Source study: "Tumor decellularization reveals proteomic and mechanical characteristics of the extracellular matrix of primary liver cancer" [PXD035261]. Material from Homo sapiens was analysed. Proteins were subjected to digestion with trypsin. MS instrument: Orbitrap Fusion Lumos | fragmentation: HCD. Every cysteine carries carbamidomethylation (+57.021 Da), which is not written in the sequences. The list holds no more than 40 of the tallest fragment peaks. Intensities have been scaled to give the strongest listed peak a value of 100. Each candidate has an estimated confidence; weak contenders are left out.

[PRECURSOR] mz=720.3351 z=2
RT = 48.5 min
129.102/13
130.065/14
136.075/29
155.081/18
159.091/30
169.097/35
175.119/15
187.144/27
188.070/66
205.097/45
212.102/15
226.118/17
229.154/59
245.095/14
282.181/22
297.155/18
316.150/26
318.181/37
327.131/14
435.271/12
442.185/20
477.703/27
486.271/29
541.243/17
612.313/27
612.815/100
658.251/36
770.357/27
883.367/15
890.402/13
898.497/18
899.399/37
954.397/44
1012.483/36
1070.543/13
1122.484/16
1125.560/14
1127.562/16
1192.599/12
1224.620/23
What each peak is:
y1	205.097
y2	318.181
y4	486.271
b2	212.102
b6	658.251
b8	883.367
b9	954.397
b11	1122.484
b9-CH4SO	890.402
internal PAL	282.181
internal PQA	297.155
internal PM[Oxidation]PQA	541.243
imm. W	159.091
Putative peptide: NPSDPM[Oxidation]PQAPALW
Confidence: 75%
Other possibilities: NPSDP[Oxidation]MPQAPALW - 20%
Measured neutral mass: 1438.656 Da